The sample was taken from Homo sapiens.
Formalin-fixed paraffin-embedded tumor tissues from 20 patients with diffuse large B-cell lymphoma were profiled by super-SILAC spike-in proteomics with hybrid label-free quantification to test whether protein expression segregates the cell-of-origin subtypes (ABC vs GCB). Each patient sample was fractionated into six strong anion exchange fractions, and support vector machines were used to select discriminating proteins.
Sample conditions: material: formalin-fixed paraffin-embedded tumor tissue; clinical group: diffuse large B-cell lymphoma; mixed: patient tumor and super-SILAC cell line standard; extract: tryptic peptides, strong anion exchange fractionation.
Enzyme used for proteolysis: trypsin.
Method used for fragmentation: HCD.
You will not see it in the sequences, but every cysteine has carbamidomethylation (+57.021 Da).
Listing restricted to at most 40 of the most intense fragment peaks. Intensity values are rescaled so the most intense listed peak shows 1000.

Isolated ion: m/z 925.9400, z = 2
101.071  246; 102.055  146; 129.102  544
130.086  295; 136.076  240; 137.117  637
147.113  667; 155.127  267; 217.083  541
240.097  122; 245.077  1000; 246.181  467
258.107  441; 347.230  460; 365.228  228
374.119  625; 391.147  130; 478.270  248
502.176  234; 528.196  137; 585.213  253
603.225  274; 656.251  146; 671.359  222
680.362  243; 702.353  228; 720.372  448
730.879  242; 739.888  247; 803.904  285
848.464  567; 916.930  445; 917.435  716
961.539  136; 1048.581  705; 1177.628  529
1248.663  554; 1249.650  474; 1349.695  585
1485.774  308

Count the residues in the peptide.
The peptide has 16 residues.

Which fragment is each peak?
Imm-Q (101.07), Imm-E (102.06), y(1)-H2O+ (129.10), y(1)-NH3+ (130.09), y(1)+ (147.11), a(2)+ (217.08), EQ-H2O internal (240.10), b(2)+ (245.08), y(2)+ (246.18), EQ internal (258.11), y(3)+ (347.23), b(3)+ (374.12), y(4)+ (478.27), b(4)+ (502.18), b(5)-H2O+ (585.21), b(5)+ (603.23), b(6)-H2O+ (656.25), y(6)-H2O+ (702.35), y(6)+ (720.37), y(13)-NH3++ (730.88), y(14)++ (803.90), y(7)+ (848.46), parent-H2O++ (916.93), parent-NH3++ (917.44), y(8)+ (961.54), y(9)+ (1048.58), y(10)+ (1177.63), y(11)+ (1248.66), y(12)+ (1349.70)

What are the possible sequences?
DEEQTAESIKNQMTVK
Estimated confidence: very high, 99%
Alternative assignments: none found